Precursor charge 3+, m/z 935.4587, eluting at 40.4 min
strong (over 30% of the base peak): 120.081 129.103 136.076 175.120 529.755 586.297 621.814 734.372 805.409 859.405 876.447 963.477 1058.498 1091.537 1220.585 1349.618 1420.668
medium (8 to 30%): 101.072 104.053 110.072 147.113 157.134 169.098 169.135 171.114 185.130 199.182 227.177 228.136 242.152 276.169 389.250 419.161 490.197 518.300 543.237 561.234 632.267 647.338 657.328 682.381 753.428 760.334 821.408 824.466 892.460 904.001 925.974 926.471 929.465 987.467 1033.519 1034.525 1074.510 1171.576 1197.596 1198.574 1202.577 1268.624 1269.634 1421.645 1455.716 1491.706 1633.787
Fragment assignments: 175.12: y1; 276.17: y2; 389.25: y3; 518.30: y4; 647.34: y5; 734.37: y6; 805.41: y7; 876.45: y8; 963.48: y9; 1091.54: y10; 1220.59: y11; 1349.62: y12; 1420.67: y13; 1491.71: y14; 1633.79: y16; 419.16: b4; 490.20: b5; 561.23: b6; 632.27: b7; 760.33: b8; 859.41: b9; 987.47: b10; 1058.50: b11; 1171.58: b12; 1455.72: b16; 1074.51: y10-NH3; 1202.58: y11-H2O; 929.47: prec-H2O 3+; 157.13: internal-AI-CO; 185.13: internal-AI; 228.14: internal-QV; 101.07: immonium Q; 104.05: immonium M
Possible peptides:
1) MTDAAAAQVQAIAAAAEEQSAASEQ[+0.9840]ITR, probability 99%
Modifications: deamidation on Q25
Calculated monoisotopic mass: 2803.3294 Da
Intensity explained: 59%
Protein: Methyl-accepting chemotaxis protein (DVU_0344, Q72F70)
Position in protein: 569-596
Taxon: Nitratidesulfovibrio vulgaris

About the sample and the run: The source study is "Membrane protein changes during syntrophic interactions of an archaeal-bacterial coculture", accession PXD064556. Species listed for the study: Nitratidesulfovibrio vulgaris str. Hildenborough and Methanococcus maripaludis S2. Conditions of this sample: material: whole cells; medium: CCMA medium, anaerobic, 37 °C; time: stationary phase. The protease here was trypsin. MS instrument: Orbitrap Exploris 480 | fragmentation: HCD.